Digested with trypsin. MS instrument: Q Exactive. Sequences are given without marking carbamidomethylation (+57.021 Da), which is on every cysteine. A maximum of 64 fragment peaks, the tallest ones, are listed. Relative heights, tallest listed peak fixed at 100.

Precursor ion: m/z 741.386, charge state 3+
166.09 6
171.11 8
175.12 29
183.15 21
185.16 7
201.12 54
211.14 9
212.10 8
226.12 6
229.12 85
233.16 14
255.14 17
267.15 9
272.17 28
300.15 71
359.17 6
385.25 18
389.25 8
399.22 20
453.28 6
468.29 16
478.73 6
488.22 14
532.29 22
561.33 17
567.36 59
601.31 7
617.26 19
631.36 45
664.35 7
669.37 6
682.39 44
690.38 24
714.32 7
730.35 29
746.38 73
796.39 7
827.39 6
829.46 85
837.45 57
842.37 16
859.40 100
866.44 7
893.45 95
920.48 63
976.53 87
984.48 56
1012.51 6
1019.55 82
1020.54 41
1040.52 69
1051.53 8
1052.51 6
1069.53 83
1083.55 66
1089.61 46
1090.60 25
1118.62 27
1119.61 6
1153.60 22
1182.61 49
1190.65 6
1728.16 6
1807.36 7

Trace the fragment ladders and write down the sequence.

For the precursor at m/z 741.386 in charge state 3+, the neutral mass is 2221.136 Da.

From the C-terminus, the y series, with water plus one proton (19.018) as its origin:
y1 175.12: +156.10 = R
y2 272.17: +97.05 = P
y3 385.25: +113.08 = L/I
y4 532.29: +147.04 = M(+15.99)
y5 631.36: +99.07 = V
y6 746.38: +115.02 = D
y7 893.45: +147.07 = F
y8 1040.52: +147.07 = F
y9 1153.60: +113.08 = L/I
The last y ion falls 1068.54 short of MH+, which corresponds to a stretch that the mass alone does not identify

b series, reading in from the N-terminus, initial value a proton (1.007):
b? 601.31: +600.30 = a stretch that the mass alone does not identify
b? 730.35: +129.04 = E
b? 859.40: +129.05 = E
b? 1069.53: +210.13 = a gap (could be L/I + P, in either order)
b? 1182.61: +113.08 = L/I

Combined: [gap 600.30]EE[gap 210.13]LFFDVM[Oxidation]LPR. These steps give only the mass of each gap. Each L may be isoleucine.

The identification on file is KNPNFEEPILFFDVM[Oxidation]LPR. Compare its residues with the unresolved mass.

KNPNF accounts for the 600.30 gap (calc. 600.302).
PI accounts for the 210.13 gap (calc. 210.137).
Its calculated mass is 2221.124 Da, and the precursor gives 2221.136.

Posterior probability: 0.99
Explained peaks: b7+ at 859.40; y7+ at 893.45; y8-CH4SO+ at 976.53; y7-CH4SO+ at 829.46; b9+ at 1069.53; y6+ at 746.38; y8+ at 1040.52; y5-CH4SO+ at 567.36; b10+ at 1182.61; y5+ at 631.36; y6-CH4SO+ at 682.39; b6+ at 730.35; y1+ at 175.12; y2+ at 272.17; y9+ at 1153.60; y4+ at 532.29; internal-PNFEE at 617.26; y3+ at 385.25; y2-NH3+ at 255.14; b7-NH3+ at 842.37; y4-CH4SO+ at 468.29; internal-PNFE at 488.22; b9-H2O+ at 1051.53; b13++ at 796.39; b5+ at 601.31; b9-NH3+ at 1052.51; b8++ at 478.73; internal-PNF at 359.17; b2-NH3+ at 226.12